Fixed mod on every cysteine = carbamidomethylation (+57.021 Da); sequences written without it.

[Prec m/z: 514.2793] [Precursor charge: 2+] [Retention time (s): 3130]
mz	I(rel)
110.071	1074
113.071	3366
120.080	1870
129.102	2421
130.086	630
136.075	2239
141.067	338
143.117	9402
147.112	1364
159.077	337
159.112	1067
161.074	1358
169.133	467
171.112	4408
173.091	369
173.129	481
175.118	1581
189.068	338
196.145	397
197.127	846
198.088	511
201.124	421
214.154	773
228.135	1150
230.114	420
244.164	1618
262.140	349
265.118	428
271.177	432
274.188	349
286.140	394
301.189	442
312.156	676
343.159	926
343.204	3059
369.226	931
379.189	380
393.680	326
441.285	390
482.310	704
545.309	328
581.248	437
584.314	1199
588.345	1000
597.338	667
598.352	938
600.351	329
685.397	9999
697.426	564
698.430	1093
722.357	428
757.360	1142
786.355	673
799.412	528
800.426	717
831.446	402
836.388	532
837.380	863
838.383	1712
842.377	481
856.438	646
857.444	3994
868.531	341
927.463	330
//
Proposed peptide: GLGDPSQVVR
Confidence: 99%
Modifications: none
Calculated mass: 1026.5458 Da
Mass error: -1.7 ppm
Matched intensity: 47%
Cleavages seen: 6 of 9
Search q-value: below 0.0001
Annotation:
- a2+, 143.117
- b2+, 171.112
- y1+, 175.118
- b3+, 228.135
- y2+, 274.188
- int(LGD), 286.140
- b4+, 343.159
- y6++, 343.204
- y5+, 588.345
- y6+, 685.397
- y7+, 800.426
- y8+, 857.444

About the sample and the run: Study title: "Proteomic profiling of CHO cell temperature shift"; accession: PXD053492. Sample source (organism): Cricetulus griseus. Recorded for this sample: strain: CHO-K1 (monoclonal antibody producing); material: cells; medium: SFM-II; treatment: 37 °C (no shift). The proteins had been digested by trypsin. The peptide ions were fragmented by HCD; the mass spectrometer was Orbitrap Eclipse.